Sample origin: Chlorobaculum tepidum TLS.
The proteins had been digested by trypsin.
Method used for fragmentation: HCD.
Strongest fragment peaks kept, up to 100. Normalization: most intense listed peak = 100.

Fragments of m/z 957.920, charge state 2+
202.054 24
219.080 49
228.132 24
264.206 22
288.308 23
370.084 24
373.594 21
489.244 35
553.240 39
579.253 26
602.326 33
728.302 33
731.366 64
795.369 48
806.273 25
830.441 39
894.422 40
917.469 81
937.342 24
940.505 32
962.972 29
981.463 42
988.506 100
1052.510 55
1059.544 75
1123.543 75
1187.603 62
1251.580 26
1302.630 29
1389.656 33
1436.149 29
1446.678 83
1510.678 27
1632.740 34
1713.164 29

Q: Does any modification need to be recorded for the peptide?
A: Yes, list oxidation on M2 and oxidation on M16.

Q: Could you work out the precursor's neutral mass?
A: From (m/z − 1.00728) × 2 we get 1913.825 Da.

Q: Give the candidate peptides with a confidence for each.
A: AM(+15.99)WGSDQAASVEISGM(+15.99)SR - 99%

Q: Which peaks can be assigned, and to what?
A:
| m/z | ion |
|---|---|
| 553.240 | y5 |
| 795.369 | y7 |
| 894.422 | y8 |
| 981.463 | y9 |
| 1052.510 | y10 |
| 1123.543 | y11 |
| 1251.580 | y12 |
| 1510.678 | y15 |
| 219.080 | b2 |
| 489.244 | y5-CH4SO |
| 602.326 | y6-CH4SO |
| 731.366 | y7-CH4SO |
| 830.441 | y8-CH4SO |
| 917.469 | y9-CH4SO |
| 988.506 | y10-CH4SO |
| 1059.544 | y11-CH4SO |
| 1187.603 | y12-CH4SO |
| 1302.630 | y13-CH4SO |
| 1389.656 | y14-CH4SO |
| 1446.678 | y15-CH4SO |
| 728.302 | b7-CH4SO |

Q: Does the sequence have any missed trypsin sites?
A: Missed sites: 0.

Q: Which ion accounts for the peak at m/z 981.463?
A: m/z 981.463 represents y9, namely the last 9 residues (SVEISGMSR), charge 1+.